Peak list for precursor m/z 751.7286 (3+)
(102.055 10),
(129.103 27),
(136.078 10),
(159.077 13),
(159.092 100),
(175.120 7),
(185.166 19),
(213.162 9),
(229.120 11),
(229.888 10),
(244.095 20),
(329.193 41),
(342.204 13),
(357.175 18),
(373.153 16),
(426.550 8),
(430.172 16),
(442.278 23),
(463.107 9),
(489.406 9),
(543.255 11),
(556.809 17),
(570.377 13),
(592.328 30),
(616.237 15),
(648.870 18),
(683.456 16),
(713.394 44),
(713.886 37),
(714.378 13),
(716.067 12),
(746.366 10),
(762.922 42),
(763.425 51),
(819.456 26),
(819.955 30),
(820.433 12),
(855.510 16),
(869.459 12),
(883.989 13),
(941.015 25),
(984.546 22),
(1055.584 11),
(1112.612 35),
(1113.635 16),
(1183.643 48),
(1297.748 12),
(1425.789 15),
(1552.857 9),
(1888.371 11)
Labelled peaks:
mz,ion
175.120,y1
329.193,y3
442.278,y4
570.377,y5
683.456,y6
855.510,y8
984.546,y9
1055.584,y10
1112.612,y11
556.809,y11^2
1183.643,y12
592.328,y12^2
648.870,y13^2
1425.789,y14
713.394,y14^2
762.922,y15^2
819.456,y16^2
883.989,y17^2
941.015,y18^2
373.153,b3
616.237,b5
159.077,a2
185.166,internal-LV-28
213.162,internal-LV
229.120,internal-VE
244.095,internal-NE
342.204,internal-ELV
357.175,internal-NEL
430.172,internal-WNE
543.255,internal-WNEL
102.055,E immonium
159.092,W immonium
763.425,y15^2 13C
819.955,y16^2 13C
Likeliest peptide: DAWNELVEIAGAEGDIKLPGR
Estimated confidence: 0.99
PTMs: none
Calculated monoisotopic mass: 2252.1437 Da
Precursor mass error: +9.0 ppm
Intensity explained: 79%
Bonds covered: 16 of 20
Measured neutral mass: 2252.164 Da
Order not fixed by the main ion series: D1-W3, G14-D15, P19-G20

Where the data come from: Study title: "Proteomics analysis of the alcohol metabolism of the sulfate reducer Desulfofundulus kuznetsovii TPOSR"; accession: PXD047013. Origin (species): Desulfofundulus sp. TPOSR. Sample conditions: strain: TPOSR (DSM 110707); genome: GCF_011393055.1; material: cells; treatment: lactate (20 mM) as electron donor; time: mid-exponential phase. Protease for the digest: trypsin. Spectra were recorded on Orbitrap Exploris 480 using HCD fragmentation.